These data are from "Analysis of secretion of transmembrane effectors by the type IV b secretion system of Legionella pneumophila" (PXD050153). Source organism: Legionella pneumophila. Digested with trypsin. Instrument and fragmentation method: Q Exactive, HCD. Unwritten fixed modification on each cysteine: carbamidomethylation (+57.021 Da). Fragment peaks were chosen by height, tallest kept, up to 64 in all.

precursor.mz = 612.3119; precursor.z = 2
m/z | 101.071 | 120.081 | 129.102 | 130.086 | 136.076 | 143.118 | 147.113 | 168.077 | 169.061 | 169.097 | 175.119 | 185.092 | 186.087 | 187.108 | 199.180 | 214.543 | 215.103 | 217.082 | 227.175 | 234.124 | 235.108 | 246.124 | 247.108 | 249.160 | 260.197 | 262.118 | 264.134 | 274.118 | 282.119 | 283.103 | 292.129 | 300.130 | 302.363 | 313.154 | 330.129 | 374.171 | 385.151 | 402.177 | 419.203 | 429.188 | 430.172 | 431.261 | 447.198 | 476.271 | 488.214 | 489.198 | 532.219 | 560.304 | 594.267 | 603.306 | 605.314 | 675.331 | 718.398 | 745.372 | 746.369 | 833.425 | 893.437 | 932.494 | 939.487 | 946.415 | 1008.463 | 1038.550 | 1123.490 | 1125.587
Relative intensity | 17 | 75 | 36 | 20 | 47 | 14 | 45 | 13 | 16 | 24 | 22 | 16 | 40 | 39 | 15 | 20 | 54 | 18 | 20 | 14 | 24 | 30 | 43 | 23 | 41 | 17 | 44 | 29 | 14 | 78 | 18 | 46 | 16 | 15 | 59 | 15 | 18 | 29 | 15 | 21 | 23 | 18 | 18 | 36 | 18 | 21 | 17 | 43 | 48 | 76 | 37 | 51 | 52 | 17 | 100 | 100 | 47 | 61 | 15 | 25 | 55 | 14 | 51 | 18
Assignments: 101.071 is a1, 129.102 is y1-18, 130.086 is y1-17, 136.076 is immonium Y, 147.113 is y1, 260.197 is y2, 264.134 is a2, 274.118 is b2-18, 292.129 is b2, 374.171 is b3-17, 476.271 is y4, 488.214 is b4-18, 489.198 is b4-17, 603.306 is precursor-18(2+), 605.314 is y5, 718.398 is y6, 833.425 is y7, 932.494 is y8, 946.415 is b8-18
Suggested sequence: QYVDLESELK
Posterior probability: 99%
Modifications: none
Molecular formula: C54H86N12O20
Theoretical neutral mass: 1222.6081 Da
Precursor mass error: +0.9 ppm
Share of listed intensity explained: 35%
Cleavages seen: 7 of 9
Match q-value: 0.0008